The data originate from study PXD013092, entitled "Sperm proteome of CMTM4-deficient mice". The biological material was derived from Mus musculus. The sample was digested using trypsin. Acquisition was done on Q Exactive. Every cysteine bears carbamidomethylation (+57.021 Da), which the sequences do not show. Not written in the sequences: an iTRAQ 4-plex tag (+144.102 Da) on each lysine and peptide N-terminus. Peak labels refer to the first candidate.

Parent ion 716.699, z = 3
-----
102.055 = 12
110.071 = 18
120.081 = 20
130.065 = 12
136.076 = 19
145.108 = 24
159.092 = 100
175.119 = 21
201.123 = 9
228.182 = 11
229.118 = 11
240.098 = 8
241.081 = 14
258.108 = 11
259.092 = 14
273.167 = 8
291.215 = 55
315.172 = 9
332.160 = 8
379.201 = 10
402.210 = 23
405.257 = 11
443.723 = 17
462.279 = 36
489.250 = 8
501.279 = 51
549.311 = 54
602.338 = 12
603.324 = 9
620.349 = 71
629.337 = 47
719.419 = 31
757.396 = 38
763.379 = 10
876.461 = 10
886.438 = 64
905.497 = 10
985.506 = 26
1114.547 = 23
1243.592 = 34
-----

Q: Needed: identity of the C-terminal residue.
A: K = lysine.

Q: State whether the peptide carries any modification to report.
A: Nope.

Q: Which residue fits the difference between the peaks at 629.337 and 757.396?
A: The interval measures 128.059 and matches glutamine (Q), residue mass 128.059.

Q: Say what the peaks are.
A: {"102.055": "imm E", "145.108": "cleaved tag", "159.092": "imm W", "201.123": "internal-EV-CO", "229.118": "internal-EV", "240.098": "internal-QE-H2O", "241.081": "internal-EE-H2O", "258.108": "internal-QE", "259.092": "internal-EE", "273.167": "b1", "291.215": "y1", "402.210": "b2", "405.257": "y2", "462.279": "y3", "501.279": "b3", "549.311": "y4", "602.338": "y5-H2O", "603.324": "y5-NH3", "620.349": "y5", "629.337": "b4", "719.419": "y6", "757.396": "b5", "886.438": "b6", "905.497": "y7", "985.506": "b7", "1114.547": "b8", "1243.592": "b9"}

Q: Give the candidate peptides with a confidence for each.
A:
1. QEVQQEVEEWVASGNK (99%)

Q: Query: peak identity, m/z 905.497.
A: That peak, m/z 905.497, is y7: the last 7 residues (WVASGNK), charge 1+.

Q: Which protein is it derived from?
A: Bifunctional methylenetetrahydrofolate dehydrogenase/cyclohydrolase, mitochondrial (Mthfd2, P18155), residues 51 to 66.

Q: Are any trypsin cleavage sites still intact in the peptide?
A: Count: 0.

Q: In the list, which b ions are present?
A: b1, b2, b3, b4, b5, b6, b7, b8 and b9.